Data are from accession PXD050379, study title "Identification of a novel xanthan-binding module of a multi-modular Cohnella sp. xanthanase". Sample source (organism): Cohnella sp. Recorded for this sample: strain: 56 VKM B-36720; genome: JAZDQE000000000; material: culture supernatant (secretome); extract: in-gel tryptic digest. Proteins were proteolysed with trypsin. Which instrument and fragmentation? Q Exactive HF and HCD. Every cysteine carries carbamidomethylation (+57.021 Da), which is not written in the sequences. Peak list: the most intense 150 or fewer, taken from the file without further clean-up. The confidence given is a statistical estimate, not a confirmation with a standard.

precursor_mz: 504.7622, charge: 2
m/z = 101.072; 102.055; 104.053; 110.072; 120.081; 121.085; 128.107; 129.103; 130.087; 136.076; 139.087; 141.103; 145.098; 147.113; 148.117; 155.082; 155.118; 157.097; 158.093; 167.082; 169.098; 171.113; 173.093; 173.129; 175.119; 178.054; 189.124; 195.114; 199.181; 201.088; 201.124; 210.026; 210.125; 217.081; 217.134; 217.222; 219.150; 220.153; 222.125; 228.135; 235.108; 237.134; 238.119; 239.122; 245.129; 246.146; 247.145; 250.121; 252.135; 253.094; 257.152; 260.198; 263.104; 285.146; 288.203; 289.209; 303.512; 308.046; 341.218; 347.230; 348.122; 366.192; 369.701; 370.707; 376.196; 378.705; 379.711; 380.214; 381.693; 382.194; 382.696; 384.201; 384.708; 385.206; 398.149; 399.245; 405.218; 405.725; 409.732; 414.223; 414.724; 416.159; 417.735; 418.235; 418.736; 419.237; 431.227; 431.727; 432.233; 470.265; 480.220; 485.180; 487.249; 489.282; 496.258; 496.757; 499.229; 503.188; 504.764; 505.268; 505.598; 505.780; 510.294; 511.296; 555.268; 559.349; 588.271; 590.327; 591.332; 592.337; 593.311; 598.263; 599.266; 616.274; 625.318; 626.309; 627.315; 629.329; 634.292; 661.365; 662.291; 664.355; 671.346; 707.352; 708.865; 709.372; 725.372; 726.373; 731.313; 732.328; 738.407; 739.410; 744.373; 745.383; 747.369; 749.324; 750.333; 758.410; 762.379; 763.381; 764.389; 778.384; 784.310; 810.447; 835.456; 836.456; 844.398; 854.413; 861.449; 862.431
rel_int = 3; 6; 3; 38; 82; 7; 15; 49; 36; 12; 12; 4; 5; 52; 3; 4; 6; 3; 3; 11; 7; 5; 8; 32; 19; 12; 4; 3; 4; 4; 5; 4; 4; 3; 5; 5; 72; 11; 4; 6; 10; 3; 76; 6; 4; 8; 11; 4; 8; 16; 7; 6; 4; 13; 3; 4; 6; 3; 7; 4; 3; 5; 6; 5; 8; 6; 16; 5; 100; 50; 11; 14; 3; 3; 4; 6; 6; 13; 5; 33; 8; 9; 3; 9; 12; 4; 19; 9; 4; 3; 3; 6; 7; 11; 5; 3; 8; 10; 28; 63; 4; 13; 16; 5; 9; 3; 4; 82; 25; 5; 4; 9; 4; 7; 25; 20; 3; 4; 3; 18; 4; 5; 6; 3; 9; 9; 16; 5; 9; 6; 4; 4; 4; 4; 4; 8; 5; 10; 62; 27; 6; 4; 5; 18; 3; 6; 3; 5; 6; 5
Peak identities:
- 381.693: y6^2
- 120.081: imm F
- 219.150: a2
- 762.379: y6
- 147.113: y1
- 382.194: y6^2 M+1
- 129.103: y1-H2O
- 110.072: imm H
- 130.087: y1-NH3
- 173.129: internal SI-CO
- 504.764: precursor^2
- 763.381: y6 M+1
- 625.318: y5
- 431.227: y7^2
- 253.094: internal HD
- 510.294: y4
- 384.201: b3
- 136.076: imm Y
- 220.153: a2 M+1
- 382.696: y6^2 M+2
- 247.145: b2
- 503.188: internal HDYS
- 431.727: y7^2 M+1
- 416.159: internal HDY
- 731.313: b6-H2O
- 749.324: b6
- 499.229: b4
- 121.085: imm F M+1
- 764.389: y6 M+2
- 861.449: y7
- 260.198: y2
- 201.124: internal SI
- 750.333: b6 M+1
- 511.296: y4 M+1
- 366.192: b3-H2O
- 744.373: y6-H2O
- 662.291: b5
- 347.230: y3
- 250.121: b4^2
- 148.117: y1 M+1
- 385.206: b3 M+1
- 237.134: internal VH
- 844.398: b7-H2O
Sequence: FVHDYSIK (0.99)
Chemical formula: C48H69N11O13 | Backbone bonds with an ion: 7 of 7 | Precursor neutral mass: 1007.510 Da | Order not shown by the fragments: none